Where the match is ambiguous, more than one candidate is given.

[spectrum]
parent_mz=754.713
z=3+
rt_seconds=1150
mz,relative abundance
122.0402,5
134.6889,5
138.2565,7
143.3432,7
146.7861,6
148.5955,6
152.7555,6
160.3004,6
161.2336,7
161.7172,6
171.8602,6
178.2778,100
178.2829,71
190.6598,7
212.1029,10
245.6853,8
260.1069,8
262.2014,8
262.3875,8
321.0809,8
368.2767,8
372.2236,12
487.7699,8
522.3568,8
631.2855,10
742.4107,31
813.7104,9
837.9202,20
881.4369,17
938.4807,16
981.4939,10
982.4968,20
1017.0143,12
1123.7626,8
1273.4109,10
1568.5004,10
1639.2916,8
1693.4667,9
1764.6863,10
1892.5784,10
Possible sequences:
1. GTAASISPAEKQDTYPVSSPQK	90%
Formula: C97H156N26O36
Theoretical neutral mass: 2261.1176 Da
Intensity explained: 21%
Cleavages seen: 6 of 21
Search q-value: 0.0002
Organism: Bacillus subtilis
Order not shown by the fragments: G1-A3, S5-I6, P8-Y15, P16-S19, P20-K22
Ion assignments: 742.4107 y7 | 837.9202 y15++ | 881.4369 y16++ | 372.2236 y3 | 1017.0143 y19++ | 981.4939 y18++ | 212.1029 b3-H2O

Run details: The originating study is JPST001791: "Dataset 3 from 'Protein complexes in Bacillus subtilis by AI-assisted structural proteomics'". Sample organism: Bacillus subtilis subsp. subtilis str. 168. For digestion, trypsin was used. The data come from Orbitrap Fusion Lumos.